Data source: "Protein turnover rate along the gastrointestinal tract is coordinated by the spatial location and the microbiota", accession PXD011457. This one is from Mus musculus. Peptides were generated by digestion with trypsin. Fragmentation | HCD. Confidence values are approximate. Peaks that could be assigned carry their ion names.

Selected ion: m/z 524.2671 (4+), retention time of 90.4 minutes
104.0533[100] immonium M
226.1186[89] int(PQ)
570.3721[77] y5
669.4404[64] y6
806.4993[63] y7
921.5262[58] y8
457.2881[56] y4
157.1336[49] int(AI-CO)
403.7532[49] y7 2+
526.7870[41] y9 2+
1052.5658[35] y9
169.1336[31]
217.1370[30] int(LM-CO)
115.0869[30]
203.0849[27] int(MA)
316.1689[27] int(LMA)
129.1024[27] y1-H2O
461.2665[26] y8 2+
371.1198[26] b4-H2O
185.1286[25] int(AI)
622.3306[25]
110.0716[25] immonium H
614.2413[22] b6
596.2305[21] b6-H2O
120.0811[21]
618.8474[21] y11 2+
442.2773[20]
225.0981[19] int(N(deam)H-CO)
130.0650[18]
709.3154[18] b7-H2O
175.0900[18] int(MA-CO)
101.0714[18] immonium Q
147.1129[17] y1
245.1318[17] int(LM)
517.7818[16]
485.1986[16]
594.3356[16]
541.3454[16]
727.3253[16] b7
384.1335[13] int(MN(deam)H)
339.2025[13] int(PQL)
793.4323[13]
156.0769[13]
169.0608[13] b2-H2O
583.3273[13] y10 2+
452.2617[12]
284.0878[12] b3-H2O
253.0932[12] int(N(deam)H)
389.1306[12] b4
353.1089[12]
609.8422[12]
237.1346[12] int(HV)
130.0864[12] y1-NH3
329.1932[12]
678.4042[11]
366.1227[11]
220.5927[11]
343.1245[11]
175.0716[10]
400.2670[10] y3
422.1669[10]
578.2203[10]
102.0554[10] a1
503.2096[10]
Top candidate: EGDSPQLMAIMN(deam)HVLGPRK, 99%
Modifications: deamidation on N12
Elemental formula: C89H148N26O28S2
Theoretical neutral mass: 2093.0398 Da
Matched intensity: 77%
Bonds covered: 13 of 18
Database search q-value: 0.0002
Source protein: Villin-1 (Vil1, Q62468)
Protein positions: 216-234
Measured neutral mass: 2093.039 Da
Order taken from the database: E1-S4, P5-Q6, P17-R18